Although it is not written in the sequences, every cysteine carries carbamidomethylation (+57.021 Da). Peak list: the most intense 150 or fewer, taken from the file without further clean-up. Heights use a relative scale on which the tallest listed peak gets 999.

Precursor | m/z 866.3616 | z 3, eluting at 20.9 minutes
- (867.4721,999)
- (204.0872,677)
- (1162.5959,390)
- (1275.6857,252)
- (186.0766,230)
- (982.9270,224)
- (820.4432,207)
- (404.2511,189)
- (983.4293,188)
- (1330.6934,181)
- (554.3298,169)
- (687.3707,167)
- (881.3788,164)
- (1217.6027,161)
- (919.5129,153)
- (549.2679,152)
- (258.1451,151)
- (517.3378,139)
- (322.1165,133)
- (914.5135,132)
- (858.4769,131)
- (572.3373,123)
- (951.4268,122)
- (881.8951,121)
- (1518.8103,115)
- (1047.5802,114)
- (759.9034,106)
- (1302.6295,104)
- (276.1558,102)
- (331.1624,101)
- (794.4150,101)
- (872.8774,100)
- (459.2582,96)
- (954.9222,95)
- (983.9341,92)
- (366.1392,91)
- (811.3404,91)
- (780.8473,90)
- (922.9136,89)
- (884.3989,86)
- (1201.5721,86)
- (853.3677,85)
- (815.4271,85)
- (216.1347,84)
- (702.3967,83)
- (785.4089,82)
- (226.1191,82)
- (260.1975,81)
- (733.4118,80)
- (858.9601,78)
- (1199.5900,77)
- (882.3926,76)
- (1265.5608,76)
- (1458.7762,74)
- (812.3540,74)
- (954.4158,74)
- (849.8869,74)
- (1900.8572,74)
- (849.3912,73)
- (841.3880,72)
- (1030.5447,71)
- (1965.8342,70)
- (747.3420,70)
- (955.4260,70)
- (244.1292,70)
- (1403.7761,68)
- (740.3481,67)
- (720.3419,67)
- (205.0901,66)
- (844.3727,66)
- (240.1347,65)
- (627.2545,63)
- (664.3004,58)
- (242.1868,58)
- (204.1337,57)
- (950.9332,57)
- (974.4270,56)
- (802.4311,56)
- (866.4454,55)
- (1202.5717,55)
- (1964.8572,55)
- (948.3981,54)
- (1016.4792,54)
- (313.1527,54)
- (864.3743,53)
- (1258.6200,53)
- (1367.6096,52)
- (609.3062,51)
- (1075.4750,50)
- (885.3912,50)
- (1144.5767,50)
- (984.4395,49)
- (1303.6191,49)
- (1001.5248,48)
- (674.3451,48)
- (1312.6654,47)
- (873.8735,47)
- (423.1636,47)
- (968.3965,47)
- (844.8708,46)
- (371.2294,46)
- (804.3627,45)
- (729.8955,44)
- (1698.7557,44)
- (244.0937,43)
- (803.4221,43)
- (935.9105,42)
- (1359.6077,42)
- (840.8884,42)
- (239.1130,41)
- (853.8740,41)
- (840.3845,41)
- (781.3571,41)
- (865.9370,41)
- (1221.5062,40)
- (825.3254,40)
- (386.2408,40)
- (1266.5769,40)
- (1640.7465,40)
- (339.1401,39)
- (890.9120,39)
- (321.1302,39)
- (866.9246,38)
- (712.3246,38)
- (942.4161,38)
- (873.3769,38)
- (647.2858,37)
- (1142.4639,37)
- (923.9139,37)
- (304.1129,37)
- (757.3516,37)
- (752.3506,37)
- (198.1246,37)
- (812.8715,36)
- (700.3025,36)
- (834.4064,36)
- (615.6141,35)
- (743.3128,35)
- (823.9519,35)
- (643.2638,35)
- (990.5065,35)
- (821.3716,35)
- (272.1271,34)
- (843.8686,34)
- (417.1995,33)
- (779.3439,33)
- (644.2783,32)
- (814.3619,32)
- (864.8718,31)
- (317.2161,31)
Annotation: 260.1975 is y2, 549.2679 is y4, 664.3004 is y5, 811.3404 is y6, 948.3981 is y7, 1265.5608 is y10, 242.1868 is y2-H2O, 371.2294 is y3-H2O, 747.3420 is y6-CH4SO, 884.3989 is y7-CH4SO, 1201.5721 is y10-CH4SO, 322.1165 is b3-NH3, 423.1636 is b4-NH3, 627.2545 is b6-NH3, 740.3481 is b7-NH3, 186.0766 is ox HexNAc-H2O, 204.0872 is ox HexNAc, 366.1392 is ox HexHexNAc, 812.3540 is Y4+++, 954.4158 is Y1++, 205.0901 is ox HexNAc 13C, 954.9222 is Y1++ 13C, 955.4260 is Y1++ 13C2, 1202.5717 is y10-CH4SO 13C
Candidates:
1. SN[Glycan:HexNAc2Hex3]HTGFLHM[Oxidation]DCEIK	90%
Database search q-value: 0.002
Source protein: Inactive rhomboid protein 2 (RHBDF2, Q6PJF5)
Taxon: Homo sapiens

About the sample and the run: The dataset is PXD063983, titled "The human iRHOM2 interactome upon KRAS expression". The sample was sourced from Homo sapiens. Sample conditions: material: cells (anti-HA immunoprecipitate); genotype: HA-iRhom2 wild type; treatment: GFP control; medium: DMEM high glucose with 10% FBS; extract: anti-HA pull-down, on-bead tryptic digest. Proteolytic enzyme: trypsin. Which instrument and fragmentation? Q Exactive and HCD.